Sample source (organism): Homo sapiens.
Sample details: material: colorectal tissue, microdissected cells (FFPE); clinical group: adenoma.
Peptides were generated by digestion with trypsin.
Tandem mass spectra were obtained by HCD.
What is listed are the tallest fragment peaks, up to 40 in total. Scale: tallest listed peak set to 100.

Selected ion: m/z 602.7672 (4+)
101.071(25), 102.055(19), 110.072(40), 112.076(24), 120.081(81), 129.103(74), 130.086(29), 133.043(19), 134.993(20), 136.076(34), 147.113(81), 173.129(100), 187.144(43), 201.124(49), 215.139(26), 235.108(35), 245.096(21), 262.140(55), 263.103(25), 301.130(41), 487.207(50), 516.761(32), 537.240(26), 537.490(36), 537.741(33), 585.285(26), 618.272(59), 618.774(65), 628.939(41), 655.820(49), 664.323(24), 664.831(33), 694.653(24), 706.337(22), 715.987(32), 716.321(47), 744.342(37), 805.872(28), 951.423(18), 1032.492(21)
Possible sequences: {"FDPM[Oxidation]GQQTC[Carbamidomethyl]SAHPARFSPDDK": "90%"}
Formula: C101H150N30O35S2 | Theoretical neutral mass: 2407.0321 Da | Bonds covered: 8 of 20 | Measured neutral mass: 2407.040 Da
Explained peaks: 147.113 -> y1 +K, 262.140 -> y2 +D, 1032.492 -> y9, 516.761 -> y9++, 585.285 -> y10++ +H, 664.323 -> y12++ +SA, 744.342 -> y13++ +C[Carbamidomethyl], 951.423 -> y17++, 715.987 -> y19+++ +PM[Oxidation], 537.240 -> y19++++, 263.103 -> b2 +FD, 716.321 -> b19+++, 129.103 -> y1-H2O, 130.086 -> y1-NH3, 655.820 -> y12-NH3++, 245.096 -> b2-H2O, 235.108 -> a2, 101.071 -> imm Q, 110.072 -> imm H, 120.081 -> imm F, 133.043 -> imm C(cam), 537.490 -> y19++++ isotope, 537.741 -> y19++++ 2nd isotope, 664.831 -> y12++ isotope